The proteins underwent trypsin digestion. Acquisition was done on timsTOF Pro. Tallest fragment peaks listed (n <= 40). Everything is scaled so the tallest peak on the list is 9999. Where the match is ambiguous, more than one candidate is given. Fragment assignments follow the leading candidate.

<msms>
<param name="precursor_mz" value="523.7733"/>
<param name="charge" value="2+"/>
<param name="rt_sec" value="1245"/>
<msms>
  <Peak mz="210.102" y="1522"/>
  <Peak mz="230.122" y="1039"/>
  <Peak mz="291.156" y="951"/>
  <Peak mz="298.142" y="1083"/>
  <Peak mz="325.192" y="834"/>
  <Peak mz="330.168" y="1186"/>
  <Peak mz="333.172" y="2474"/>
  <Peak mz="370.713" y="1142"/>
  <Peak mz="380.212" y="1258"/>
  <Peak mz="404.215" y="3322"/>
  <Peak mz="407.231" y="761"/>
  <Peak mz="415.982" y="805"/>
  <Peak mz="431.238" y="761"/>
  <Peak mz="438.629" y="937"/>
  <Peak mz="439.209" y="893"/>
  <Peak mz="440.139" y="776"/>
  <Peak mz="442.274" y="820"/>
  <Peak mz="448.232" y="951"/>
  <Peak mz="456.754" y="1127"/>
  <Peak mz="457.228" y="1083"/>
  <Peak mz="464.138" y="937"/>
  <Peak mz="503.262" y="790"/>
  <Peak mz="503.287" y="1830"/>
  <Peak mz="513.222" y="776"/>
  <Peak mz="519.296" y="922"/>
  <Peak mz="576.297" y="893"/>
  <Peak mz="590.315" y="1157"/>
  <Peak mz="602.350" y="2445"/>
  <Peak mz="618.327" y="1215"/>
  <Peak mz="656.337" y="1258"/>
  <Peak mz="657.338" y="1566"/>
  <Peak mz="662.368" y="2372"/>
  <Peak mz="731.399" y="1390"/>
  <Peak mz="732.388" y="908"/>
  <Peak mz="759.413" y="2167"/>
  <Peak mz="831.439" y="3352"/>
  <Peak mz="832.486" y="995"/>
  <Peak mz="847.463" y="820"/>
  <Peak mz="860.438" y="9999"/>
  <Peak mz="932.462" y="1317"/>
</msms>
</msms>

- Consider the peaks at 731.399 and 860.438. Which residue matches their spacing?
  The step is 129.039; glutamate (E) has residue mass 129.043 and matches it.

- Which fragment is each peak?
  y3: 333.172
y4: 404.215
y5: 503.287
y6: 602.350
y7: 731.399
y8: 860.438
b3-H2O: 298.142
internal VEEV: 457.228

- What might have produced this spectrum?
  * SVEEVVAN(+0.98)AK 95%

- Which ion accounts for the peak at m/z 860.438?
  The annotation at m/z 860.438 is y8, which stands for the last 8 residues (EEVVANAK), charge 1+.

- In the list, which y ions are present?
  y3, y4, y5, y6, y7 and y8.